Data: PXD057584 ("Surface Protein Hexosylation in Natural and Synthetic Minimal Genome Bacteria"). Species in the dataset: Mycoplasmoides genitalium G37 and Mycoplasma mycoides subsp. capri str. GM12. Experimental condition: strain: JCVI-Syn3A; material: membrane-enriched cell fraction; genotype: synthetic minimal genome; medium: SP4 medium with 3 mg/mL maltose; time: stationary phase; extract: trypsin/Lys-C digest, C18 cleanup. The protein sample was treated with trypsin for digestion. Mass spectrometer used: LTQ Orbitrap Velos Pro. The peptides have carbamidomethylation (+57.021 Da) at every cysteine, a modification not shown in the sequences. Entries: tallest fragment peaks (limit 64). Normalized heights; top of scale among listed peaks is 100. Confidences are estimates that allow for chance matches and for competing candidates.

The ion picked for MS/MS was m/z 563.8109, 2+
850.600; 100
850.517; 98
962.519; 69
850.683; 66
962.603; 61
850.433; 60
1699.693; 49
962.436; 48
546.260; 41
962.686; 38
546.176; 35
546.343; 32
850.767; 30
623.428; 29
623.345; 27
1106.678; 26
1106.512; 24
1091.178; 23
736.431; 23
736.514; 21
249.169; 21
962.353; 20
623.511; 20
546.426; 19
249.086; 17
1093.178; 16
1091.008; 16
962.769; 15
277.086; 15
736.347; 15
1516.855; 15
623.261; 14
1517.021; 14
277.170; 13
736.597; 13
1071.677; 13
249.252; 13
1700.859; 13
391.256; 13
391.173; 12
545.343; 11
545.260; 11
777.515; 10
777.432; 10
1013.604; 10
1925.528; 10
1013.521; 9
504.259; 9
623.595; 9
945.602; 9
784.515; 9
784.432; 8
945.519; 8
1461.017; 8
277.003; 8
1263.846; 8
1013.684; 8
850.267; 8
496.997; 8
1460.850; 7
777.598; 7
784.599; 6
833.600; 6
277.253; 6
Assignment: IYNLSELFK [0.90]
PTMs: none
Share of listed intensity explained: 15%
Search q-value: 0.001
Neutral mass: 1125.607 Da
Order not fixed by the main ion series: S5-K9
Matched peaks: 249.169 (a2) | 623.345 (y5) | 736.431 (y6) | 850.433 (y7) | 962.519 (b8-H2O) | 1013.521 (y8)